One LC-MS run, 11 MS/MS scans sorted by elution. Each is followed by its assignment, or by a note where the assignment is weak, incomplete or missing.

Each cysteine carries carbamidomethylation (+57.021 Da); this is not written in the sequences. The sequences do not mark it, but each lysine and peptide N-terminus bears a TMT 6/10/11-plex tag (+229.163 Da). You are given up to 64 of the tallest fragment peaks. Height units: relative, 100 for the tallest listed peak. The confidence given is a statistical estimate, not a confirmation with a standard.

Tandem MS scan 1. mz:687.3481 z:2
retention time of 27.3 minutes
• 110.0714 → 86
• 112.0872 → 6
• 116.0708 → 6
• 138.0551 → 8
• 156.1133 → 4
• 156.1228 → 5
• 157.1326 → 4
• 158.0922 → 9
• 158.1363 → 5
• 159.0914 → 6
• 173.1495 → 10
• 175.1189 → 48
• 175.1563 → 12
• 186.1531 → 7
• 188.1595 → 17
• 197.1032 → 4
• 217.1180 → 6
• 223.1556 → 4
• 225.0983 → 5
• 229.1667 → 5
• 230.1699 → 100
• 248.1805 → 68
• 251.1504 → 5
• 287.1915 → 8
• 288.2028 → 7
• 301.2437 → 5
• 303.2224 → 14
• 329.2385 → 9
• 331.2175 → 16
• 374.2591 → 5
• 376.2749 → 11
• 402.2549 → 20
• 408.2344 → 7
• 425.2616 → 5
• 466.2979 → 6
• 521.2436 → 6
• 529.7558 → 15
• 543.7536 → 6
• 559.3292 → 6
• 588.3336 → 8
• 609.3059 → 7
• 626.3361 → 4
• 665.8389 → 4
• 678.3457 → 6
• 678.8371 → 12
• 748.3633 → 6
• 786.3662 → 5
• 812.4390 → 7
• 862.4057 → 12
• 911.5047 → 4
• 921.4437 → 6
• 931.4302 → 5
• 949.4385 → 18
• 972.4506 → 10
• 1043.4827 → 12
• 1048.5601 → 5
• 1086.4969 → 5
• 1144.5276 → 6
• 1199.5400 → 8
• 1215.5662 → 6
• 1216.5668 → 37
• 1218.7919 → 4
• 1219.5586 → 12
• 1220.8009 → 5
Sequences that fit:
1. TAWCNSHLR (confidence 99%)
Formula: C56[13C]4H93N18[15N]O16S
Error: -4.1 ppm
Share of listed intensity explained: 59%
Bonds covered: 8 of 8
Termini: one end was not made by the enzyme
Peak annotations:
m/z 230.1699: whole tag
m/z 110.0714: immonium H
m/z 175.1189: y1+
m/z 402.2549: b2+
m/z 949.4385: b6+
m/z 331.2175: b1+
m/z 303.2224: a1+
m/z 862.4057: b5+
m/z 1043.4827: y8+
m/z 678.8371: prec-NH3++
m/z 972.4506: y7+
m/z 158.0922: y1-NH3+
m/z 588.3336: b3+
m/z 408.2344: y3-NH3+
m/z 288.2028: y2+
m/z 609.3059: y5-NH3+
m/z 159.0914: immonium W
m/z 543.7536: b7++
m/z 748.3633: b4+
m/z 112.0872: immonium R-NH3
m/z 678.3457: prec-H2O++
m/z 921.4437: a6+
m/z 225.0983: int SH
m/z 425.2616: y3+
m/z 251.1504: int HL
m/z 786.3662: y6+
m/z 931.4302: b6-H2O+
m/z 1086.4969: b7+
m/z 374.2591: a2+
m/z 626.3361: y5+
m/z 223.1556: int HL-CO
m/z 197.1032: int SH-CO

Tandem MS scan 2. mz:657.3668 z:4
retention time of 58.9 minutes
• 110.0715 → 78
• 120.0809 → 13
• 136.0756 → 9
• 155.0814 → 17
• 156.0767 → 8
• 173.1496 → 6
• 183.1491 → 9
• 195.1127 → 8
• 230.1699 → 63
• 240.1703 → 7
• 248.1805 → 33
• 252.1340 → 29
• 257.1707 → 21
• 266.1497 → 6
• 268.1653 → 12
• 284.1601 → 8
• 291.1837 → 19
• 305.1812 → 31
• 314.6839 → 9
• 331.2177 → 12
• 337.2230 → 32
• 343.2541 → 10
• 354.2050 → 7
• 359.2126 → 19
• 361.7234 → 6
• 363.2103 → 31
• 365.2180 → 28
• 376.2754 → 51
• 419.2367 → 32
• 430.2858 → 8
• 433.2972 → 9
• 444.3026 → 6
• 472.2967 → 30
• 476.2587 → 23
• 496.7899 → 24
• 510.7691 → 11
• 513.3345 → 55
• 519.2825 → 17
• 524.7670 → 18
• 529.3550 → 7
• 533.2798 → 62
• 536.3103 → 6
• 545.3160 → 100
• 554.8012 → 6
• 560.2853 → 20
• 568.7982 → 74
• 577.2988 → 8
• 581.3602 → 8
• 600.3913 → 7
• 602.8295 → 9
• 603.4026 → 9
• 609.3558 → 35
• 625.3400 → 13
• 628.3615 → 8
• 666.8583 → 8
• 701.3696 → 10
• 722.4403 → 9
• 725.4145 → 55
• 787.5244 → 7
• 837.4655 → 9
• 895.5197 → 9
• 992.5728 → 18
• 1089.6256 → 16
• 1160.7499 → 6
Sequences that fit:
1. ELHLDNNALTSVPPGLPDHK as its M+1 isotope (confidence 99%)
Formula: C111[13C]8H191N29[15N]2O35
Share of listed intensity explained: 81%
Bonds covered: 16 of 19
Peak annotations:
m/z 545.3160: y8++
m/z 110.0715: immonium H
m/z 568.7982: b8++
m/z 230.1699: whole tag
m/z 533.2798: b7++
m/z 513.3345: y2+
m/z 725.4145: y4+
m/z 376.2754: y1+
m/z 609.3558: b3+
m/z 419.2367: b5++
m/z 305.1812: b3++
m/z 363.2103: y4++
m/z 472.2967: b2+
m/z 252.1340: int PPG
m/z 365.2180: int PPGL
m/z 496.7899: y7++
m/z 476.2587: b6++
m/z 257.1707: y2++
m/z 560.2853: b8-NH3++
m/z 359.2126: b1+
m/z 524.7670: b7-NH3++
m/z 992.5728: y7+
m/z 155.0814: int PG
m/z 1089.6256: y8+
m/z 625.3400: b9++
m/z 331.2177: a1+
m/z 268.1653: int PGL
m/z 895.5197: y6+
m/z 722.4403: b4+
m/z 837.4655: b5+
m/z 314.6839: y3++
m/z 628.3615: y3+
m/z 581.3602: a3+
m/z 284.1601: int SVP
m/z 195.1127: int PP
m/z 666.8583: b10-H2O++
m/z 577.2988: int PPGLPD
m/z 354.2050: y4-H2O++
m/z 536.3103: y8-H2O++
m/z 444.3026: a2+
m/z 266.1497: int SVP-H2O
m/z 361.7234: b4++

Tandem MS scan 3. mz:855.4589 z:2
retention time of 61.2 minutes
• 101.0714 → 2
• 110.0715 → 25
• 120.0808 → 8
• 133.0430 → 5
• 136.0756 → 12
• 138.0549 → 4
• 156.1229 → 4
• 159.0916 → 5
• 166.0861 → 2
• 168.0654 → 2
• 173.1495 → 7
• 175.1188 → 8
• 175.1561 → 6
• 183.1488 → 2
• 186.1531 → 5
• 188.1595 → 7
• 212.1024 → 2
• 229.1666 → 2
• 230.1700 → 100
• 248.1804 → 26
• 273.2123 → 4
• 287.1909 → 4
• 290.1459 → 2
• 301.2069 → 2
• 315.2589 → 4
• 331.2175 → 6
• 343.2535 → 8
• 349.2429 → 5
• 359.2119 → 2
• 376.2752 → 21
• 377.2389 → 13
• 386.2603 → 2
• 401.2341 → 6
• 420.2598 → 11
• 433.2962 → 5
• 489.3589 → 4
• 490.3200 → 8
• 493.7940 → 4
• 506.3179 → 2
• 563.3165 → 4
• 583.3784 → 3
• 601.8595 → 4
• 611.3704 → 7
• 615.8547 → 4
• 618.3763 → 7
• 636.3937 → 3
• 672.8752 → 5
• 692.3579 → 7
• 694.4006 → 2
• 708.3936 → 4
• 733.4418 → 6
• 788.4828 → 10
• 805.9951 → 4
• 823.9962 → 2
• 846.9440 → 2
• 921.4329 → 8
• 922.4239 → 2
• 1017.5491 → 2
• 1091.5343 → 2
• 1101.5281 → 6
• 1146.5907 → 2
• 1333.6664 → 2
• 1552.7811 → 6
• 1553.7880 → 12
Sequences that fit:
1. FWENDGIQGGK as its M+1 isotope (confidence 99%)
Formula: C72[13C]8H119N17[15N]2O22
Share of listed intensity explained: 45%
Bonds covered: 8 of 10
Peak annotations:
m/z 230.1700: whole tag
m/z 376.2752: y1+
m/z 377.2389: b1+
m/z 788.4828: y6+
m/z 490.3200: y3+
m/z 921.4329: b5+
m/z 120.0808: immonium F
m/z 618.3763: y4+
m/z 692.3579: b3+
m/z 349.2429: a1+
m/z 159.0916: immonium W
m/z 433.2962: y2+
m/z 563.3165: b2+
m/z 1091.5343: b7+
m/z 101.0714: immonium Q
m/z 1146.5907: y9+
m/z 1017.5491: y8+

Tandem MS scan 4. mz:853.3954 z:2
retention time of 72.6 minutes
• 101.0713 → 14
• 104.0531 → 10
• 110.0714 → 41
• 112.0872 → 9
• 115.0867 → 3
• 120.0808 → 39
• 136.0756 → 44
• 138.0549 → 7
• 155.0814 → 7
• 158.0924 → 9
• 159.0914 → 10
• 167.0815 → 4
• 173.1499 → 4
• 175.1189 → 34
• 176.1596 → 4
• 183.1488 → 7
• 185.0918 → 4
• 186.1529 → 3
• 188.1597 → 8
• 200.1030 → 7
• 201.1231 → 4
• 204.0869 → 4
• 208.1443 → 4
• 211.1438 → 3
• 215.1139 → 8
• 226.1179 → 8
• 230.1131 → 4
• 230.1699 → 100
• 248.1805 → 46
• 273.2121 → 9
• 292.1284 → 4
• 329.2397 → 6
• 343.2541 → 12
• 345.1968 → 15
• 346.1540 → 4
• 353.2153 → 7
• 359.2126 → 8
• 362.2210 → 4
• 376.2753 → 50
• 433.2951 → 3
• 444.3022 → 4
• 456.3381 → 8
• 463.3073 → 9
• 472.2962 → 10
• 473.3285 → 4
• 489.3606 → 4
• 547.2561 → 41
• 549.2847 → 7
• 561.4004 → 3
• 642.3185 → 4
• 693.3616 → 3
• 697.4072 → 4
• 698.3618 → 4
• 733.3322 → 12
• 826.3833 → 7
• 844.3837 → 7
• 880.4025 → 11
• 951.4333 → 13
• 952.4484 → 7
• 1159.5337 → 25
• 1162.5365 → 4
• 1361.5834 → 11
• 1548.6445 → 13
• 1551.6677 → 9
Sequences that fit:
1. DSDWFAQTYMGR (confidence 99%)
Formula: C73[13C]4H109N18[15N]O23S
Error: -0.4 ppm
Share of listed intensity explained: 53%
Bonds covered: 6 of 11
Termini: one end was not made by the enzyme
Peak annotations:
m/z 230.1699: whole tag
m/z 136.0756: immonium Y
m/z 547.2561: b3+
m/z 120.0808: immonium F
m/z 175.1189: y1+
m/z 1159.5337: y9+
m/z 345.1968: b1+
m/z 101.0713: immonium Q
m/z 951.4333: b6+
m/z 733.3322: b4+
m/z 880.4025: b5+
m/z 1361.5834: y11+
m/z 159.0914: immonium W
m/z 104.0531: immonium M
m/z 158.0924: y1-NH3+
m/z 112.0872: immonium R-NH3
m/z 215.1139: y2-NH3+
m/z 844.3837: prec-H2O++
m/z 826.3833: y7+
m/z 346.1540: y3-NH3+
m/z 1162.5365: b8-H2O+

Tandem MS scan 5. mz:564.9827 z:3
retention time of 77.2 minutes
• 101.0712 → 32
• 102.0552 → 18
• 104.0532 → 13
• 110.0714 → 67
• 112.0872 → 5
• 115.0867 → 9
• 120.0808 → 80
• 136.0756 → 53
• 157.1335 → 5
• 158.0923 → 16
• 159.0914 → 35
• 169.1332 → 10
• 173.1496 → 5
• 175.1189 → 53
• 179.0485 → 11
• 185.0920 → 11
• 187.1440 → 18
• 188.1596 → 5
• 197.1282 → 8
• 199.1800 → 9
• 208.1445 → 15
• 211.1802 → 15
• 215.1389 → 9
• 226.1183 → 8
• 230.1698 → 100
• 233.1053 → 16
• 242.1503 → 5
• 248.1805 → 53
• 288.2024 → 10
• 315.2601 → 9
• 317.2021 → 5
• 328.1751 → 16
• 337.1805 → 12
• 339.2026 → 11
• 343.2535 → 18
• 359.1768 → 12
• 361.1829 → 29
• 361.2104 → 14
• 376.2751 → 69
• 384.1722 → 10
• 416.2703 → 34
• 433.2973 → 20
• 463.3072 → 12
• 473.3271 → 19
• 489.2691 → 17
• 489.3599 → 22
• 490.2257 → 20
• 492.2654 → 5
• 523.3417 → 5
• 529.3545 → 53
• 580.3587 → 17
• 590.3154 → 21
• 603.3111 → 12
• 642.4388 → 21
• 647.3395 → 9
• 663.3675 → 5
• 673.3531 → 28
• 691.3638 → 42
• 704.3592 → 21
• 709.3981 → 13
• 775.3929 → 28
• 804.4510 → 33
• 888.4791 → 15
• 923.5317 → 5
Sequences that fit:
1. MQTTIIATLEGER as its M+1 isotope (confidence 99%)
Formula: C69[13C]4H127N18[15N]O24S
Share of listed intensity explained: 38%
Bonds covered: 11 of 12
Peak annotations:
m/z 230.1698: whole tag
m/z 175.1189: y1+
m/z 691.3638: b4+
m/z 804.4510: b5+
m/z 101.0712: immonium Q
m/z 361.1829: y3+
m/z 775.3929: y7+
m/z 673.3531: b4-H2O+
m/z 590.3154: b3+
m/z 704.3592: y6+
m/z 490.2257: y4+
m/z 102.0552: immonium E
m/z 489.2691: b2+
m/z 158.0923: y1-NH3+
m/z 888.4791: y8+
m/z 361.2104: b1+
m/z 104.0532: immonium M
m/z 603.3111: y5+
m/z 663.3675: a4+
m/z 112.0872: immonium R-NH3

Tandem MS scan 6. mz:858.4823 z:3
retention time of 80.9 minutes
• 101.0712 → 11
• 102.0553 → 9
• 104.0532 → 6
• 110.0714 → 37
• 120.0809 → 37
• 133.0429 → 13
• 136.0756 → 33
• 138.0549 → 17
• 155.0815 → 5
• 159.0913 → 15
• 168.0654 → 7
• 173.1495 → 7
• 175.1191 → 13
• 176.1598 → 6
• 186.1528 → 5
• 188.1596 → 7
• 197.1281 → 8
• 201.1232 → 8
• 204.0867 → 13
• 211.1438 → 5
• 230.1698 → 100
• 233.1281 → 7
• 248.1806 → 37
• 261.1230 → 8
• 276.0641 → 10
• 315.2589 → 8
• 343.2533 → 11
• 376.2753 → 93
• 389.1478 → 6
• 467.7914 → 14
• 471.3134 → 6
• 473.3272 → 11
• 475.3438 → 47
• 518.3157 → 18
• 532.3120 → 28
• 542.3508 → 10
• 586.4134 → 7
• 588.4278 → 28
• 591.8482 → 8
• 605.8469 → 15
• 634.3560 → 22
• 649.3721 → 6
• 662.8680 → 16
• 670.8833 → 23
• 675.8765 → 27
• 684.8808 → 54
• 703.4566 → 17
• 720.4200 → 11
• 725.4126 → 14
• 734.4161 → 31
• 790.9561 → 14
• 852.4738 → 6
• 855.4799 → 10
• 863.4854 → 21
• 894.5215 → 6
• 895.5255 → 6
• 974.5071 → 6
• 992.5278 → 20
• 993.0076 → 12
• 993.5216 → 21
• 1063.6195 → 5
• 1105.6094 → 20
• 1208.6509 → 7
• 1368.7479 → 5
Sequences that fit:
1. AKFEEFGTVLECDIVK as its M+1 isotope (confidence 99%)
Formula: C109[13C]12H193N22[15N]3O33S
Share of listed intensity explained: 62%
Bonds covered: 12 of 15
Peak annotations:
m/z 230.1698: whole tag
m/z 376.2753: y1+
m/z 684.8808: b8++
m/z 475.3438: y2+
m/z 120.0809: immonium F
m/z 734.4161: b9++
m/z 532.3120: b5++
m/z 588.4278: y3+
m/z 675.8765: b8-H2O++
m/z 634.3560: b7++
m/z 863.4854: y5+
m/z 1105.6094: y7+
m/z 992.5278: y6+
m/z 703.4566: y4+
m/z 605.8469: b6++
m/z 467.7914: b4++
m/z 725.4126: b9-H2O++
m/z 790.9561: b10++
m/z 133.0429: immonium C(cam)
m/z 993.0076: b13++
m/z 855.4799: b11++
m/z 276.0641: int CD
m/z 102.0553: immonium E
m/z 201.1232: int TV
m/z 852.4738: prec-NH3+++
m/z 389.1478: int CDI
m/z 1063.6195: b5+
m/z 1368.7479: b8+

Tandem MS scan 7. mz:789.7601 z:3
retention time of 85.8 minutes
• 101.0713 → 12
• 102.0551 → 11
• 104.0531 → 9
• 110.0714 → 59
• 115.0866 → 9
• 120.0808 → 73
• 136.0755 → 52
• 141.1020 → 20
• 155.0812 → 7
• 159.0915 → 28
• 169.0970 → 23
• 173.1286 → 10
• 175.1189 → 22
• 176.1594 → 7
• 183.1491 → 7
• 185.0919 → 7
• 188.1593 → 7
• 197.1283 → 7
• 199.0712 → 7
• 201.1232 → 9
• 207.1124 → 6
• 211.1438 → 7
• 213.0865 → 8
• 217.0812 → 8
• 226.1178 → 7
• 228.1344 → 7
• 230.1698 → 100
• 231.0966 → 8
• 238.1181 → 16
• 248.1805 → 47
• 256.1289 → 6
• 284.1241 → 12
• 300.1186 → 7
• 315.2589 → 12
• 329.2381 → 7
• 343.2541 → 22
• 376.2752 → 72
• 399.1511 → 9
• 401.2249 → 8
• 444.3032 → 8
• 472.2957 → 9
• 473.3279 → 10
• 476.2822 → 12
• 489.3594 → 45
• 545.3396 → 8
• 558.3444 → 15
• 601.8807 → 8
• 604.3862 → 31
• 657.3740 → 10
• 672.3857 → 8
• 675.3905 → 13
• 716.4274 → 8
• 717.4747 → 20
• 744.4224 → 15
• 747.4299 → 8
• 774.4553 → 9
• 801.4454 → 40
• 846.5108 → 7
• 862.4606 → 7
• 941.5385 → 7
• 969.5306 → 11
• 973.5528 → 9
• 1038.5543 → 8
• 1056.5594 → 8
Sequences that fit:
1. ITNWGPASFTDTELDLK as its M+1 isotope (confidence 99%)
Formula: C102[13C]8H170N22[15N]2O33
Share of listed intensity explained: 52%
Bonds covered: 12 of 16
Peak annotations:
m/z 230.1698: whole tag
m/z 120.0808: immonium F
m/z 376.2752: y1+
m/z 489.3594: y2+
m/z 801.4454: b5+
m/z 604.3862: y3+
m/z 159.0915: immonium W
m/z 343.2541: b1+
m/z 717.4747: y4+
m/z 238.1181: int PAS-H2O
m/z 744.4224: b4+
m/z 558.3444: b3+
m/z 315.2589: a1+
m/z 969.5306: b7+
m/z 102.0551: immonium E
m/z 716.4274: a4+
m/z 444.3032: b2+
m/z 1056.5594: b8+
m/z 1038.5543: b8-H2O+
m/z 226.1178: int GPA
m/z 941.5385: a7+
m/z 846.5108: y5+
m/z 256.1289: int PAS

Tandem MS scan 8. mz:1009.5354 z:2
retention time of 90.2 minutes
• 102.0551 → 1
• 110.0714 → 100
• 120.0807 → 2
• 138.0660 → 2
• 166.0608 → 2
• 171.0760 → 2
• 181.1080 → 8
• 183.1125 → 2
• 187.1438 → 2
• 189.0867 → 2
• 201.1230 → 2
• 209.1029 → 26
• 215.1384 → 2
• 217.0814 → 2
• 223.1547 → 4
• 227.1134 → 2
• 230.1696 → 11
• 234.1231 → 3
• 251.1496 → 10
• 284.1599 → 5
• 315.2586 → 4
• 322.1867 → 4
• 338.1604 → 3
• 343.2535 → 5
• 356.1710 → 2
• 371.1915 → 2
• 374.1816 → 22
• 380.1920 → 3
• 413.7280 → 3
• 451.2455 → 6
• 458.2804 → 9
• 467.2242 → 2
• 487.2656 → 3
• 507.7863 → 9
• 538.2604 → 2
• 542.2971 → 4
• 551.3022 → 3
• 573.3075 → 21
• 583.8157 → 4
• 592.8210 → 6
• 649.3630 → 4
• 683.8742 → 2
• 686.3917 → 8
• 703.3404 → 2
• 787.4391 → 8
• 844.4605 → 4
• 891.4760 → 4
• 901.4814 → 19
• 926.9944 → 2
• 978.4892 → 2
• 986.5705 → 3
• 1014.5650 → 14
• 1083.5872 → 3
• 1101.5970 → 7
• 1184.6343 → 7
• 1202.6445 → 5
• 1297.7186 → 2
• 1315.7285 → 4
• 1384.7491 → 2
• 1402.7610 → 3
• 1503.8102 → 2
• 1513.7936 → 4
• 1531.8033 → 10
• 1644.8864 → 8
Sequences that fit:
1. IDDLTGGLSTLSELHAF (confidence 99%)
Formula: C87[13C]4H145N20[15N]O30
Error: -0.4 ppm
Share of listed intensity explained: 85%
Bonds covered: 16 of 16
Termini: one end was not made by the enzyme
Peak annotations:
m/z 110.0714: immonium H
m/z 209.1029: int HA
m/z 374.1816: y3+
m/z 573.3075: b3+
m/z 901.4814: b7+
m/z 1014.5650: b8+
m/z 230.1696: whole tag
m/z 251.1496: int LH
m/z 1531.8033: b13+
m/z 458.2804: b2+
m/z 787.4391: b5+
m/z 1644.8864: b14+
m/z 686.3917: b4+
m/z 181.1080: int HA-CO
m/z 1184.6343: b10-H2O+
m/z 1101.5970: b9+
m/z 1202.6445: b10+
m/z 343.2535: b1+
m/z 1315.7285: b11+
m/z 844.4605: b6+
m/z 223.1547: int LH-CO
m/z 1513.7936: b13-H2O+
m/z 322.1867: int LHA
m/z 891.4760: b15++
m/z 315.2586: a1+
m/z 487.2656: y4+
m/z 1083.5872: b9-H2O+
m/z 1402.7610: b12+
m/z 986.5705: a8+
m/z 380.1920: int ELH
m/z 217.0814: int SE
m/z 356.1710: y3-H2O+
m/z 1297.7186: b11-H2O+
m/z 703.3404: y6+
m/z 1384.7491: b12-H2O+
m/z 467.2242: int SELH
m/z 183.1125: int LS-H2O
m/z 1503.8102: a13+
m/z 171.0760: int ST-H2O
m/z 215.1384: int LT
m/z 926.9944: b16++
m/z 189.0867: int ST
m/z 201.1230: int LS
m/z 120.0807: immonium F
m/z 187.1438: int LT-CO
m/z 102.0551: immonium E

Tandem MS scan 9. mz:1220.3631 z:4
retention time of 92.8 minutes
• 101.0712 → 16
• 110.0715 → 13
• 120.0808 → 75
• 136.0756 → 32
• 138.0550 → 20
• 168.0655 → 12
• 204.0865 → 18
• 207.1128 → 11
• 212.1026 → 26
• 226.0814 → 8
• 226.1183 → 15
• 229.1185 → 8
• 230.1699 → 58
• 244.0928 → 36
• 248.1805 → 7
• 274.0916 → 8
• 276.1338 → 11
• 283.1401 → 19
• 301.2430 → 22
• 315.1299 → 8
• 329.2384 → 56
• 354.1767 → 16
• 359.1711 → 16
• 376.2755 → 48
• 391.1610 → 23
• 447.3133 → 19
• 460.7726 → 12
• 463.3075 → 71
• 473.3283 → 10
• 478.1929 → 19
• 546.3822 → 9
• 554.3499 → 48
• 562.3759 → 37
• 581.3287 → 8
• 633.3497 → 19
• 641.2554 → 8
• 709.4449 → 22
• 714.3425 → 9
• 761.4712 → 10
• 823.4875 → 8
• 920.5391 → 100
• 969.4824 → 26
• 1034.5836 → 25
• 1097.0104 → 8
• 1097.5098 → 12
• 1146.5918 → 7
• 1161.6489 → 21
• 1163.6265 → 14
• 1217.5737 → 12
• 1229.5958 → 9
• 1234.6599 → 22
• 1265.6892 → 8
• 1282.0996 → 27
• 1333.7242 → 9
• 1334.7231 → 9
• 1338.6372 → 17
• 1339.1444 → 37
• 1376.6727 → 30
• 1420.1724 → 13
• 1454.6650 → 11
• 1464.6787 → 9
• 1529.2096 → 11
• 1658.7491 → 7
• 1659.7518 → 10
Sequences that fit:
1. VPQPQNTDSFDFANYHTLEEIYSFQDLLVAENPNFVSK as its M+3 isotope (confidence 90%)
Formula: C217[13C]8H330N50[15N]2O69
Share of listed intensity explained: 74%
Bonds covered: 16 of 37
Peak annotations:
m/z 920.5391: y6+
m/z 120.0808: immonium F
m/z 463.3075: y2+
m/z 230.1699: whole tag
m/z 329.2384: b1+
m/z 376.2755: y1+
m/z 554.3499: b3+
m/z 562.3759: y3+
m/z 1339.1444: b21++ M+1
m/z 244.0928: int QD
m/z 136.0756: immonium Y
m/z 1282.0996: b20++
m/z 212.1026: int NP
m/z 1034.5836: y7+
m/z 391.1610: int FQD
m/z 709.4449: y4+
m/z 301.2430: a1+
m/z 1234.6599: y9+
m/z 478.1929: int SFQD
m/z 1338.6372: b21++
m/z 359.1711: int PNF
m/z 101.0712: immonium Q
m/z 354.1767: int QPQ
m/z 226.1183: int PQ
m/z 1163.6265: y8+
m/z 1420.1724: b22++
m/z 110.0715: immonium H
m/z 460.7726: y6++
m/z 1217.5737: b19++
m/z 276.1338: int FQ
m/z 1334.7231: y10+ M+1
m/z 1333.7242: y10+
m/z 315.1299: int AEN
m/z 229.1185: int DL
m/z 823.4875: y5+
m/z 1146.5918: y8-NH3+

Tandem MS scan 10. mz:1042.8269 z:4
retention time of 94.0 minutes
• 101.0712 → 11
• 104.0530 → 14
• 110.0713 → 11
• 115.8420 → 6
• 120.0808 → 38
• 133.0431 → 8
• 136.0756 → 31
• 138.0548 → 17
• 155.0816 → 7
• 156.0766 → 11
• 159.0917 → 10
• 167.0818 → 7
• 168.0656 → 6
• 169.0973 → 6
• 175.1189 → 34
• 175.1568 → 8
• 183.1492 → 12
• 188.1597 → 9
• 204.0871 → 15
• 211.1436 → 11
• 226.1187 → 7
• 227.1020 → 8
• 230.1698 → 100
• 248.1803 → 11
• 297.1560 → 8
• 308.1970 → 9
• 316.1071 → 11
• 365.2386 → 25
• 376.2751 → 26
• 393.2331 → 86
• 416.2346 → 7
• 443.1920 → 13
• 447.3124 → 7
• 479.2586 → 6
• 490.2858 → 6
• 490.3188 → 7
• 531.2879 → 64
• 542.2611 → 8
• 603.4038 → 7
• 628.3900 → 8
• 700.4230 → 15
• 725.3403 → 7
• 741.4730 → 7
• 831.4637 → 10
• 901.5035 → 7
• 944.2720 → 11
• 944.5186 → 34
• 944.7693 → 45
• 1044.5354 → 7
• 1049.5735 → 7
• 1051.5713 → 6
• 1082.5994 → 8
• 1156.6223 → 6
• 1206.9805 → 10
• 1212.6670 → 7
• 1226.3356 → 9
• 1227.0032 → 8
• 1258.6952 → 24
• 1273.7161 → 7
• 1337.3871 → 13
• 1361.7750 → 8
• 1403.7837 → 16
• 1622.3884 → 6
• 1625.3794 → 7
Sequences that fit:
1. YPPLMSGSLSVSTASQKLLAFSKYIYDGLGER as its M+2 isotope (confidence 60%)
Peak annotations:
m/z 230.1698: whole tag
m/z 393.2331: b1+
m/z 531.2879: y5+
m/z 944.7693: y31++++ M+2
m/z 120.0808: immonium F
m/z 175.1189: y1+
m/z 944.5186: y31++++ M+1
m/z 136.0756: immonium Y
m/z 365.2386: a1+
m/z 1258.6952: y31+++
m/z 700.4230: b4+
m/z 104.0530: immonium M
m/z 944.2720: y31++++
m/z 101.0712: immonium Q
m/z 831.4637: b5+
m/z 1226.3356: y30+++
m/z 308.1970: int PPL
m/z 1273.7161: y18++
m/z 1212.6670: b27+++
m/z 1044.5354: b8-H2O+
m/z 490.2858: b2+

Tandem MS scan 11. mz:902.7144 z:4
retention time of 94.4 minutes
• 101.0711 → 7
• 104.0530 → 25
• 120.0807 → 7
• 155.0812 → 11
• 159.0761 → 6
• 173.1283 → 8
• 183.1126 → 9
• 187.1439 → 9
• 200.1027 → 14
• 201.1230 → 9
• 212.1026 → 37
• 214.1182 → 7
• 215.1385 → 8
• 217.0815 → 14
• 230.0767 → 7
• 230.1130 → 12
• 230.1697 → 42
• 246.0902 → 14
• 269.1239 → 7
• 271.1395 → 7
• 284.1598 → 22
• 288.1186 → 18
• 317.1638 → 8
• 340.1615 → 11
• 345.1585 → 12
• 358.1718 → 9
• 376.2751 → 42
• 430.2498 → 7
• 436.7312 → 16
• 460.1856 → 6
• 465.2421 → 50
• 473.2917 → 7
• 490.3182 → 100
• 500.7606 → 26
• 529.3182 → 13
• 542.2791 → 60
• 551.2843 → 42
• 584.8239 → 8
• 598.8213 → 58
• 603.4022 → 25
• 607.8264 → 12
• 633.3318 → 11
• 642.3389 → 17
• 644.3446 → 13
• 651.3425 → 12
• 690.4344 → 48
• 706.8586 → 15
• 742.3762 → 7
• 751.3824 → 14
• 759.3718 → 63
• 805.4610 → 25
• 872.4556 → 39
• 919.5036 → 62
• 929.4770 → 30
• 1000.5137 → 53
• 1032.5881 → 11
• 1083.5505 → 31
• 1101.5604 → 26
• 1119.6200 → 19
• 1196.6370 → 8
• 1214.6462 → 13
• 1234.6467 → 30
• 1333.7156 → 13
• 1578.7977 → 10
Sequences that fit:
1. EAVDDLGATLSEAASAAGAVGGMVDSINDSINK as its M+1 isotope (confidence 99%)
Formula: C145[13C]8H254N38[15N]2O57S
Share of listed intensity explained: 68%
Bonds covered: 20 of 32
Peak annotations:
m/z 490.3182: y2+
m/z 759.3718: b5+
m/z 919.5036: y6+
m/z 1000.5137: b8+
m/z 690.4344: y4+
m/z 230.1697: whole tag
m/z 376.2751: y1+
m/z 872.4556: b6+
m/z 212.1026: int GAT-H2O
m/z 1083.5505: b9-H2O+
m/z 929.4770: b7+
m/z 1234.6467: y9+
m/z 1101.5604: b9+
m/z 603.4022: y3+
m/z 805.4610: y5+
m/z 104.0530: immonium M
m/z 1119.6200: y8+
m/z 288.1186: int SEA
m/z 217.0815: int SE
m/z 246.0902: int GGM
m/z 200.1027: int AAG
m/z 1214.6462: b10+
m/z 529.3182: b3+
m/z 644.3446: b4+
m/z 1333.7156: y10+
m/z 230.1130: int GAT
m/z 345.1585: int VGGM
m/z 1032.5881: y7+
m/z 1578.7977: y13+
m/z 201.1230: int LS
m/z 187.1439: int TL-CO
m/z 183.1126: int LS-H2O
m/z 215.1385: int TL
m/z 173.1283: int LS-CO
m/z 1196.6370: b10-H2O+
m/z 230.0767: int ND
m/z 271.1395: int AAGA
m/z 430.2498: b2+
m/z 473.2917: y2-NH3+
m/z 214.1182: int VGG
m/z 159.0761: int AS

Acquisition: Sample: Oreochromis niloticus niloticus. Nile tilapia were infected with a virulent Streptococcus agalactiae strain (HN016) or its attenuated passage-derived strain (YM001), alongside uninfected controls, to study how the pathogen causes acute meningitis. Host tissues were analysed by TMT-labelled quantitative proteomics with high-pH peptide fractionation. Sample conditions: fraction: 10. Proteins were proteolysed with trypsin. Acquired on Q Exactive with HCD.